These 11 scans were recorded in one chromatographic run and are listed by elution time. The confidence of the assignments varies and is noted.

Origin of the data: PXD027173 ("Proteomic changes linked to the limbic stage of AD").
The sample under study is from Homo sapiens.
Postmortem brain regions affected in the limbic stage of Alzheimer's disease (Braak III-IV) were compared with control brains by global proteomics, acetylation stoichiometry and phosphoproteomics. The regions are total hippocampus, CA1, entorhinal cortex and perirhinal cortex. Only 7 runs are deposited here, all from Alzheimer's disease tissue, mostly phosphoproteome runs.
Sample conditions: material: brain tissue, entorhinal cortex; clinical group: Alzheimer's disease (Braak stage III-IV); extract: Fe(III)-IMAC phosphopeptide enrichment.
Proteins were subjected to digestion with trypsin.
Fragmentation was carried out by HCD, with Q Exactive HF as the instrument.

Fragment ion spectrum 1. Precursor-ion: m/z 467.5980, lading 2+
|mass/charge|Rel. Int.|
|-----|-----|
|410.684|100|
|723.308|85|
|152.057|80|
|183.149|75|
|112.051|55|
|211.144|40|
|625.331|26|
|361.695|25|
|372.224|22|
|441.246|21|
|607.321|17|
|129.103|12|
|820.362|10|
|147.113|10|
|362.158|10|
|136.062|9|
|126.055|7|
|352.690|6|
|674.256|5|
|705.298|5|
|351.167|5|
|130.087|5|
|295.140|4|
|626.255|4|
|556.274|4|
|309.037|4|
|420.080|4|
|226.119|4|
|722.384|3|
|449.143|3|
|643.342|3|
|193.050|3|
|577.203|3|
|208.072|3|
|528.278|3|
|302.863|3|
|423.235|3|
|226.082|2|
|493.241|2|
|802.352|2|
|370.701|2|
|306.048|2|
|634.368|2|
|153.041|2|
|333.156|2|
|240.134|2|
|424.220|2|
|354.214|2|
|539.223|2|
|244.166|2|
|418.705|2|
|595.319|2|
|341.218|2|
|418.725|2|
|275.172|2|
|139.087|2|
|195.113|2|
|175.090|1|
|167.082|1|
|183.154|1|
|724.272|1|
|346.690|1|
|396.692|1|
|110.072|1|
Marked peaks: none
Call: none found

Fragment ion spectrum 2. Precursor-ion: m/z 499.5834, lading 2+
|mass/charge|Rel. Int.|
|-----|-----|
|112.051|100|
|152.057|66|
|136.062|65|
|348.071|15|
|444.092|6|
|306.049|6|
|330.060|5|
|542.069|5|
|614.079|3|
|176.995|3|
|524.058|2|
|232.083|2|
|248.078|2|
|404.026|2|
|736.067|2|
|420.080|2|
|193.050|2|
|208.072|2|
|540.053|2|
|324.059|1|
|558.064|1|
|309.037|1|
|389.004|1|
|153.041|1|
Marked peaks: none
Call: none found

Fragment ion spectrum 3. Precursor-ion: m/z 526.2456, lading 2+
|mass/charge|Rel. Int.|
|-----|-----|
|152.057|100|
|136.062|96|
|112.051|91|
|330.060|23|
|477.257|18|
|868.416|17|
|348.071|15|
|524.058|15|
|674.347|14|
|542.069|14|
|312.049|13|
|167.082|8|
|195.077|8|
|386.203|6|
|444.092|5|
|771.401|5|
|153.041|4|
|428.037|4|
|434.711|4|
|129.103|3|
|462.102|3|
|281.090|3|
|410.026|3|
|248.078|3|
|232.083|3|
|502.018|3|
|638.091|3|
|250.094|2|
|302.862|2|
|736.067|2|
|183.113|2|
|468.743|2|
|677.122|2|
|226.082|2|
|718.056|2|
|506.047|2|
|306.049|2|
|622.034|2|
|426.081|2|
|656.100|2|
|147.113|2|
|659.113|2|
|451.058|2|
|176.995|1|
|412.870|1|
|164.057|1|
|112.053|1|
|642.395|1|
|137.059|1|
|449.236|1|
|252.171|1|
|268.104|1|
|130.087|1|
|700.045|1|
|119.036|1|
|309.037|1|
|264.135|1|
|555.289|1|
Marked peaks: 147.113 -> y1+ +K, 674.347 -> y6+, 771.401 -> y7+ +P, 386.203 -> y7++, 281.090 -> b2+ +S(ph)L, 129.103 -> y1-H2O+, 130.087 -> y1-NH3+, 183.113 -> b2-H3PO4+, 477.257 -> prec-H3PO4++
Call: S(ph)LPLENNGK (toss-up, 45%); else other (toss-up, 55%)

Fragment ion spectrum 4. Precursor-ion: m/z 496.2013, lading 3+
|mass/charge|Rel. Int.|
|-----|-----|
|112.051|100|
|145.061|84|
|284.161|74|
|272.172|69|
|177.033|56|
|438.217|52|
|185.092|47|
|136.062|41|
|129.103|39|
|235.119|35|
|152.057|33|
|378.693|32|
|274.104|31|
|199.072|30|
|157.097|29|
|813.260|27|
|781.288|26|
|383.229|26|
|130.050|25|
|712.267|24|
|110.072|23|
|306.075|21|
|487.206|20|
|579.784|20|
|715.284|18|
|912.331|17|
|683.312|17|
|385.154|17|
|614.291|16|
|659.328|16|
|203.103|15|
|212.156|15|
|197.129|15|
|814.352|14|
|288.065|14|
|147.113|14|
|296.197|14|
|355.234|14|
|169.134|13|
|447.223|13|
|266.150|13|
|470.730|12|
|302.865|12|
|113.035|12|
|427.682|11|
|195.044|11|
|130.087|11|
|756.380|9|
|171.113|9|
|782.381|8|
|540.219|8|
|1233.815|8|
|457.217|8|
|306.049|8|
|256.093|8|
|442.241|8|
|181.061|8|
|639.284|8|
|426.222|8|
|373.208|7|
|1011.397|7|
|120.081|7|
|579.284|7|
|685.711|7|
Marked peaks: none
Call: none found

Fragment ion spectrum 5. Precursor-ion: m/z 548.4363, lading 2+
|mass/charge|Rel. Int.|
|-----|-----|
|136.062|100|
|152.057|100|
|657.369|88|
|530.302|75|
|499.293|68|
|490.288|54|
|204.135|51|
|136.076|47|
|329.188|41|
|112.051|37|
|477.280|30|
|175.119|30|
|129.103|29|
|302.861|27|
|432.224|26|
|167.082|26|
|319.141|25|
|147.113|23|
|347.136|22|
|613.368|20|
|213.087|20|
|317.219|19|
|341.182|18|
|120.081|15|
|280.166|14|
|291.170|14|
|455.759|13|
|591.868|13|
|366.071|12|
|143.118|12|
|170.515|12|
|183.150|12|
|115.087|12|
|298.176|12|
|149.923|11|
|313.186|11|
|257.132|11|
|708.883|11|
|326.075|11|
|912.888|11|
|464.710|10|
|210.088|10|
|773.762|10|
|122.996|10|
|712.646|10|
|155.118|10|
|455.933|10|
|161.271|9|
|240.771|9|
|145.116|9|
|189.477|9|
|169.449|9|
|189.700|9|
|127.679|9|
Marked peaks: none
Call: unidentified

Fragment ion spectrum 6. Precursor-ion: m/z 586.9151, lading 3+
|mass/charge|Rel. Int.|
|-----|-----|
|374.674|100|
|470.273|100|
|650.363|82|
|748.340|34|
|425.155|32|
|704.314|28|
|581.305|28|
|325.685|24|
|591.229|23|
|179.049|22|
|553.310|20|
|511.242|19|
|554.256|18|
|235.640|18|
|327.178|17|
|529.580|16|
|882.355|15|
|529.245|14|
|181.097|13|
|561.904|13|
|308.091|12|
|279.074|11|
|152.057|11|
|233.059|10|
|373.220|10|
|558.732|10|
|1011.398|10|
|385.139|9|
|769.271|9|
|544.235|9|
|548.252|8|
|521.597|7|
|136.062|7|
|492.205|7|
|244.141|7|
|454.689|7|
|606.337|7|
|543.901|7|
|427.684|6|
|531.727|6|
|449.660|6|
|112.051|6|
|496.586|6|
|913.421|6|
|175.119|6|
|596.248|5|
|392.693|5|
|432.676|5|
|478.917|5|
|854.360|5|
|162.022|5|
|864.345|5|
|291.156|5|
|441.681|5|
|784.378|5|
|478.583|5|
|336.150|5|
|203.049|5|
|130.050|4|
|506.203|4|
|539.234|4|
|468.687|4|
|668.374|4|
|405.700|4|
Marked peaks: none
Call: none found

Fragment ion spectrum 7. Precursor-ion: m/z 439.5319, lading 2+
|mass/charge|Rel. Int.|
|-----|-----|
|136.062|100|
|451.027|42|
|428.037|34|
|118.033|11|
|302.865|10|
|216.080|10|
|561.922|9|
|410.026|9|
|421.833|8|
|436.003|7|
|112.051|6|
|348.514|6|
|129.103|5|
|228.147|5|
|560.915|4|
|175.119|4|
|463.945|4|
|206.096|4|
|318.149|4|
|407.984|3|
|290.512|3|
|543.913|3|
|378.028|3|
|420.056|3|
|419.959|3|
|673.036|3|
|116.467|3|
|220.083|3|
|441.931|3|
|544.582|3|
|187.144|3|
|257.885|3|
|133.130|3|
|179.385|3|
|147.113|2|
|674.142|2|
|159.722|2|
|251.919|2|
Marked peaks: none
Call: not identified

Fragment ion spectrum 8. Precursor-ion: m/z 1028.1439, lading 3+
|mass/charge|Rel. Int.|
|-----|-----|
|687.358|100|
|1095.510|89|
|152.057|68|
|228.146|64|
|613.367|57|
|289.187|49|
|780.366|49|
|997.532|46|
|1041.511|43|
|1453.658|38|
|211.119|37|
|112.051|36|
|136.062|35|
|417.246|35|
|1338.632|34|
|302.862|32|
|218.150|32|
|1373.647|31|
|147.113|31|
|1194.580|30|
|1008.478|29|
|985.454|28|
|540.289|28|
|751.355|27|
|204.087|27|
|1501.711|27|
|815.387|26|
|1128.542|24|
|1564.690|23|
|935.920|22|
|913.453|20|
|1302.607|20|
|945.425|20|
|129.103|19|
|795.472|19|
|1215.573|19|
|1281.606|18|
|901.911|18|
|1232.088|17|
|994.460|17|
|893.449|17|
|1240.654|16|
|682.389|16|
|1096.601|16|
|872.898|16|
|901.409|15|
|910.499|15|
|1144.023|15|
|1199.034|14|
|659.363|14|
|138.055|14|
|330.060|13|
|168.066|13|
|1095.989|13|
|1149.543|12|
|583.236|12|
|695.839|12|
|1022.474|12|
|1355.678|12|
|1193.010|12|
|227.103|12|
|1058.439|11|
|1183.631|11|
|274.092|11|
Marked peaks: none
Call: not identified

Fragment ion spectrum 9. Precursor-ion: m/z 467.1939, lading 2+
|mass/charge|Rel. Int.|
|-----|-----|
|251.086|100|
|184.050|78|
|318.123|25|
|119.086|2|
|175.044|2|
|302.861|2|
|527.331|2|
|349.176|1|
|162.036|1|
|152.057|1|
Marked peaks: none
Call: not identified

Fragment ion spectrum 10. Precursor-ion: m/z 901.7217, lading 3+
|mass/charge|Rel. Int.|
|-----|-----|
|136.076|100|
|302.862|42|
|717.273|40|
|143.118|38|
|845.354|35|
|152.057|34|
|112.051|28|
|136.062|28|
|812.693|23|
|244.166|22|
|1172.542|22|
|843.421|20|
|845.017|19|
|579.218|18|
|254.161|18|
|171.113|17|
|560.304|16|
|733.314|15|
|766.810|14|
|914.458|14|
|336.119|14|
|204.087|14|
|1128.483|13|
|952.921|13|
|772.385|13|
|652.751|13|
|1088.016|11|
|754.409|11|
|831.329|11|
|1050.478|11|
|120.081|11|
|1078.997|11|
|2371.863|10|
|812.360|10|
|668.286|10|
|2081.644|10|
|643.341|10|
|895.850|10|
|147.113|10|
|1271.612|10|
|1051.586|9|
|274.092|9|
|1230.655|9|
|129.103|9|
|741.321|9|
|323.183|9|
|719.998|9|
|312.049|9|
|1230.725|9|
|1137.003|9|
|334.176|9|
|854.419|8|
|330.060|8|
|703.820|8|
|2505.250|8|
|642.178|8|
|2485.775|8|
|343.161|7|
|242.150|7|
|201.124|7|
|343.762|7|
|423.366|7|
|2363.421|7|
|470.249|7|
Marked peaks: none
Call: unassigned

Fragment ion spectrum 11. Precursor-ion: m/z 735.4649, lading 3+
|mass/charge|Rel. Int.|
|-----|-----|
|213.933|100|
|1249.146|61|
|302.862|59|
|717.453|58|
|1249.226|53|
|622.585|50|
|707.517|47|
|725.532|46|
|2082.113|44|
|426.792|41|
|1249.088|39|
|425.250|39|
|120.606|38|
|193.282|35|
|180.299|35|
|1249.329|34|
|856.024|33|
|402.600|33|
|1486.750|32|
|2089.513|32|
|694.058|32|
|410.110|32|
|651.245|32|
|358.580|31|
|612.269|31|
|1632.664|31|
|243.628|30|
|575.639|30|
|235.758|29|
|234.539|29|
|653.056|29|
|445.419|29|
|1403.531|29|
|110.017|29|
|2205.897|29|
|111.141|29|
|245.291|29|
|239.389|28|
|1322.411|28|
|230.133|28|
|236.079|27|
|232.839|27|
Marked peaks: none
Call: unassigned